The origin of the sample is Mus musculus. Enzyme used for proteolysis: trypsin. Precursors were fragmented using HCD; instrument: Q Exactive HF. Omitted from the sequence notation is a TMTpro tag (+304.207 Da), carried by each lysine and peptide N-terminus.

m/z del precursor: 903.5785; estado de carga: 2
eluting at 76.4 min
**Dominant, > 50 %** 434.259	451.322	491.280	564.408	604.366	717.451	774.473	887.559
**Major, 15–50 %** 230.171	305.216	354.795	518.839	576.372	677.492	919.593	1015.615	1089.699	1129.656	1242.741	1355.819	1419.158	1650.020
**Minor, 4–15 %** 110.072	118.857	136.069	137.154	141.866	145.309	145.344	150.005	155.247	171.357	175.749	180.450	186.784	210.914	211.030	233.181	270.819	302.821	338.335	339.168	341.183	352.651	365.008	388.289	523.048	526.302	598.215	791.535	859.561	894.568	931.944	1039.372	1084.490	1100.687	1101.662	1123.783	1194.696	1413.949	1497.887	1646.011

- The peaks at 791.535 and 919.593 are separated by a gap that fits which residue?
  Gap: 128.058 | Match: glutamine (Q) | Residue mass: 128.059

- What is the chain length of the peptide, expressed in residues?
  The peptide has 11 residues.

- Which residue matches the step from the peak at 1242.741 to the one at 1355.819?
  The step is 113.078; leucine or isoleucine (L/I) has residue mass 113.084 and matches it.

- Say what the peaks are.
  305.216 cleaved tag, 434.259 b1, 451.322 y1, 491.280 b2, 564.408 y2, 576.372 a3, 604.366 b3, 677.492 y3, 717.451 b4, 774.473 b5, 791.535 y4, 859.561 a6, 887.559 b6, 894.568 p-H2O^2, 919.593 y5, 1015.615 b7, 1089.699 y7, 1101.662 a8, 1129.656 b8, 1242.741 b9, 1355.819 b10

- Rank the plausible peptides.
  #1 EGLLGLQNLLK | 99%

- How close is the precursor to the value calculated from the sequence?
  Against the calculated m/z of 903.5709, the error is +8.5 ppm.

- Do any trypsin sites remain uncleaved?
  None.